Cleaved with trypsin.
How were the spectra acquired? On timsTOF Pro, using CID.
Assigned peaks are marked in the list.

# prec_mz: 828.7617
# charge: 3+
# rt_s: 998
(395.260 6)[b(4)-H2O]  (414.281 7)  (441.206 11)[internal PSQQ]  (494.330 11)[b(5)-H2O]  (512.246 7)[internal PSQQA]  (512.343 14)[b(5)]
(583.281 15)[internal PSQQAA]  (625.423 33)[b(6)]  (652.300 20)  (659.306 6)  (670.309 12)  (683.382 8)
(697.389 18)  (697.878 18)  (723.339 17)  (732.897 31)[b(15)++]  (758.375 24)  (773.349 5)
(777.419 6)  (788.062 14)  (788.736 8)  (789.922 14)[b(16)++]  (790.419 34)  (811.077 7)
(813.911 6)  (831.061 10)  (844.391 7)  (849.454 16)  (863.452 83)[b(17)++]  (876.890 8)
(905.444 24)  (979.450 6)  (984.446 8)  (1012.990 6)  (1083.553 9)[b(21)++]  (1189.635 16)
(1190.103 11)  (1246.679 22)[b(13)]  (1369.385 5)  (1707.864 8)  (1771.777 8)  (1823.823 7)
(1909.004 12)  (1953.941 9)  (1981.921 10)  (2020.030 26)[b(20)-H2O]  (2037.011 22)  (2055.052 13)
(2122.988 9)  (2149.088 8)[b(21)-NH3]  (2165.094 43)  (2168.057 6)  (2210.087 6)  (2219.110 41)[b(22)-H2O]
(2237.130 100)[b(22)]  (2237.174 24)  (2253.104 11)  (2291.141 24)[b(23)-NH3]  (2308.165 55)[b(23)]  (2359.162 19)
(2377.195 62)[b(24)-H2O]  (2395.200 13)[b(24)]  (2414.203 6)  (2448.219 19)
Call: VLLSVLGNHQGAGFANFPSQQAASA
Estimated probability: 90%
Modified residues: none; Elemental formula: C110H170N32O34; Error: +3.0 ppm; Share of listed intensity explained: 51%; Bond coverage: 10 of 24; Observed mass: 2483.263 Da; Cleavage: one end was not made by the enzyme; Stretches of unproven order: V1-V5, G7-G13, F14-A15, P18-Q21